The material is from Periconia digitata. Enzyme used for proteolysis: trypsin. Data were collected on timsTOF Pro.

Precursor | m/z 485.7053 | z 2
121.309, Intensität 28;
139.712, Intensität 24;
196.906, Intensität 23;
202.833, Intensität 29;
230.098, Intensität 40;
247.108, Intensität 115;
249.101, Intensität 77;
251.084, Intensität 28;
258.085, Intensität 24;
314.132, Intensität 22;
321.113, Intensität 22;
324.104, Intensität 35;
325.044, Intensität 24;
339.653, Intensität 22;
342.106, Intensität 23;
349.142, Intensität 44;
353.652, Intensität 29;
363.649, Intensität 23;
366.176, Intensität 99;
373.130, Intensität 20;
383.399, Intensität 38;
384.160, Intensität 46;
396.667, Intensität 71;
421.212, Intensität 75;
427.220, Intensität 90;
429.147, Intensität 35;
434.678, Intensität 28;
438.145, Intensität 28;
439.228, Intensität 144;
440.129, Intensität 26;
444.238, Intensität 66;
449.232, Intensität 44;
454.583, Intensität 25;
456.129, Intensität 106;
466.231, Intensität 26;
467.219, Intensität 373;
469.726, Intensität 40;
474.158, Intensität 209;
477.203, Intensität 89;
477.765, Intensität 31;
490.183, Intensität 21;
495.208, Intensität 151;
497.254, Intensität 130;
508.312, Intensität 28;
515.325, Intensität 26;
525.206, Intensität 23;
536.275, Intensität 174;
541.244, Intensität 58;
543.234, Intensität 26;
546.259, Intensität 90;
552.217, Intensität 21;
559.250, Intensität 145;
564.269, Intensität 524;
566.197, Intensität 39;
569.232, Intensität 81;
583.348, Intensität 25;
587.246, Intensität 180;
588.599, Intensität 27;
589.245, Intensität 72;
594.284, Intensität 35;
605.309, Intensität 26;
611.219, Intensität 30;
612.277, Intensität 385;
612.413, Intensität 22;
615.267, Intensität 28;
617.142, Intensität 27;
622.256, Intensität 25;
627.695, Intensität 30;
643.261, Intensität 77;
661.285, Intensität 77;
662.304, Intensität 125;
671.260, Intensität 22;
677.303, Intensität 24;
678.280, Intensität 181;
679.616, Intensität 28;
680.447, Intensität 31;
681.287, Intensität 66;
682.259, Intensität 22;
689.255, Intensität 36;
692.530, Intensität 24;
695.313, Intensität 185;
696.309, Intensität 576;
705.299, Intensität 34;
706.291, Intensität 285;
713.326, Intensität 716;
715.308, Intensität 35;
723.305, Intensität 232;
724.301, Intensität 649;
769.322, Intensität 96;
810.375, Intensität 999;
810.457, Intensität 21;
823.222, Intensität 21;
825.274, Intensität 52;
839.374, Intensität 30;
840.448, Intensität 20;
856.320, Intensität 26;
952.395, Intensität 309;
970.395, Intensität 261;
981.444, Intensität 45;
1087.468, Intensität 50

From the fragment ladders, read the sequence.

The neutral mass is 969.396 Da for the 2+ precursor at m/z 485.7053.

y ions: C-terminus first, starting mass water plus a proton (19.018):
y2 247.108: +228.090 = a gap that fits M + P, or N + N (order open)
y3 384.160: +137.052 = H
y4 497.254: +113.094 = L/I
y5 612.277: +115.023 = D
y6 713.326: +101.049 = T
y7 810.375: +97.049 = P
Remaining mass between the last y ion and MH+: 160.03 = C(+57.02)

We read the b series from the N-terminus, starting from a proton (1.007):
b2 258.085: +257.078 = a gap that fits C(+57.02) + P (order open)
b4 474.158: +216.073 = a gap that fits D + T, or E + S (order open)
b5 587.246: +113.088 = L/I
b6 724.301: +137.055 = H
From the last b ion to the whole peptide (MH+ - H2O): 228.09 = a gap that fits D + L/I, or E + V, or M + P, or N + N (order open)

Reading, N- to C-terminus: C[Carbamidomethyl]PTDLH[228.090 Da] (unresolved stretches are given as masses). Read L as L or I.

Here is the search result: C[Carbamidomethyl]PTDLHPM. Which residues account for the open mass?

PM weighs 228.093, for the gap of 228.090.
The peptide's calculated mass is 969.405 Da.

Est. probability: 99%
Peak assignments: 247.108 is y2 +PM | 384.160 is y3 +H | 497.254 is y4 +L | 612.277 is y5 +D | 713.326 is y6 +T | 810.375 is y7 +P | 258.085 is b2 +C[Carbamidomethyl]P | 474.158 is b4 +TD | 587.246 is b5 +L | 724.301 is b6 +H | 695.313 is y6-18 | 569.232 is b5-18 | 706.291 is b6-18 | 353.652 is b6-18^2 | 230.098 is a2 | 559.250 is a5 | 696.309 is a6 | 477.203 is precursor-17^2 | 314.132 is PTD internal | 366.176 is DLH internal | 467.219 is TDLH internal